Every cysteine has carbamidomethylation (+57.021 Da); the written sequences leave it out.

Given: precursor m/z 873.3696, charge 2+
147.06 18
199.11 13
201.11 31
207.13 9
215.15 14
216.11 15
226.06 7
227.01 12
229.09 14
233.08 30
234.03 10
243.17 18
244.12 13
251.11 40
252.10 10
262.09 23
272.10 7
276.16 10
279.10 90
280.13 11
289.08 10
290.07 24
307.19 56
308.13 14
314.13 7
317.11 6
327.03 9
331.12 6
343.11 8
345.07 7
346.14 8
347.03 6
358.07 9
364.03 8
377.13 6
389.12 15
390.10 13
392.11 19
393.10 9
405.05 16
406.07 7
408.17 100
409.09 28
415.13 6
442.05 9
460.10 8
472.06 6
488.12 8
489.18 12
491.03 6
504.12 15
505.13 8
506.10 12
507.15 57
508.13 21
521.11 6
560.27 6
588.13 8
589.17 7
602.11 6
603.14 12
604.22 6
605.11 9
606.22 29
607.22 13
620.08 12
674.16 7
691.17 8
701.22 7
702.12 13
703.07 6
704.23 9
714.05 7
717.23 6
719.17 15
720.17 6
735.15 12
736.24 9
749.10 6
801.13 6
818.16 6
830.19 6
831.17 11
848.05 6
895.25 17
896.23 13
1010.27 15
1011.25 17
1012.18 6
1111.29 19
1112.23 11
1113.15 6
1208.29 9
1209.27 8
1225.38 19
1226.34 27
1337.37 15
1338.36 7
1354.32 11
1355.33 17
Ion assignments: y1 147.06; y2 307.19; y3 408.17; y4 507.15; y5 606.22; y6 735.15; y7 895.25; y8 1010.27; y9 1111.29; y10 1225.38; y11 1354.32; b2 279.10; b3 392.11; b4 521.11; b6 736.24; b8 1011.25; y2-H2O 289.08; y4-H2O 489.18; y5-H2O 588.13; y6-H2O 717.23; b6-NH3 719.17; a2 251.11; a3 364.03; y3 M+1 409.09; y4 M+1 508.13; b6-NH3 M+1 720.17; b8 M+1 1012.18; y9 M+1 1112.23
Top hit: YDIENTDCEVVTCK
Reliability: high
Mods: only the fixed ones
Backbone bonds with an ion: 12 of 13
Observed mass: 1744.725 Da

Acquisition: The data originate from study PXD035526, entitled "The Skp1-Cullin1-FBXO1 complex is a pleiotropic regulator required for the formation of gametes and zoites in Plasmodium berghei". The sample originates from Plasmodium berghei anka. The fragment scans are low resolution (about ±0.5 m/z).